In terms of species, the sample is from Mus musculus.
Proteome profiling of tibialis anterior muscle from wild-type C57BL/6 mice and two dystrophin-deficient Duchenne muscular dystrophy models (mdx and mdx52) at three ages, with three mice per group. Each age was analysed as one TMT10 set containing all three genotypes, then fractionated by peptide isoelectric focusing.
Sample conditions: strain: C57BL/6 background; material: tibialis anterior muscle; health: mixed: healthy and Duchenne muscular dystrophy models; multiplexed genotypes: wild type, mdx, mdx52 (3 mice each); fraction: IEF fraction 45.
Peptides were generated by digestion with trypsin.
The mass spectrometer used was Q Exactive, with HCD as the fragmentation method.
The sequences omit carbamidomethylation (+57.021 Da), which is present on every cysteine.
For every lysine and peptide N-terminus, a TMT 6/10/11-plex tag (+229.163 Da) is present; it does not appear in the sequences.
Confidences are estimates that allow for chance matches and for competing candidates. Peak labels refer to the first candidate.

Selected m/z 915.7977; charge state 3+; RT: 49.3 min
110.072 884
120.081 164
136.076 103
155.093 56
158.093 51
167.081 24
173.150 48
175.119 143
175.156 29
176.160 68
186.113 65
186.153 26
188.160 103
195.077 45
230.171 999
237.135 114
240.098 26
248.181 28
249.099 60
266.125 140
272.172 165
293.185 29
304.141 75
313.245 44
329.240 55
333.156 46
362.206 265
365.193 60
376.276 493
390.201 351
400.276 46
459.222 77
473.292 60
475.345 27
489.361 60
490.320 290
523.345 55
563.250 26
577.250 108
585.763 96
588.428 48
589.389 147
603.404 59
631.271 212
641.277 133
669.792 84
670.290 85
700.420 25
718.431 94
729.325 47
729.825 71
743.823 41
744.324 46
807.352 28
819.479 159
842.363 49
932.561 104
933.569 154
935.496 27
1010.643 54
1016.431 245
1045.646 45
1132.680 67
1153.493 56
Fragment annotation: y1 376.276; y2 490.320; y3 589.389; y4 718.431; y5 819.479; y6 932.561; y7 1045.646; y8 1132.680; b1 390.201; b4 631.271; b9 1016.431; b10 1153.493; b10^2+ 577.250; b11^2+ 641.277; b12^2+ 669.792; b14^2+ 807.352; y2-17 473.292; y4-18 700.420; b2-18 459.222; b15-17^2+ 842.363; a1 362.206; internal VH 237.135; internal HQ 266.125; internal QGF 333.156; internal VHQ 365.193; immonium H 110.072; immonium F 120.081; intact tag 230.171; b12^2+ M+1 670.290
Proposed sequence: CSGN(-nh3)GGGDVHQGFQSLLTEVNK
Estimated probability: 0.70
Observed mass: 2744.371 Da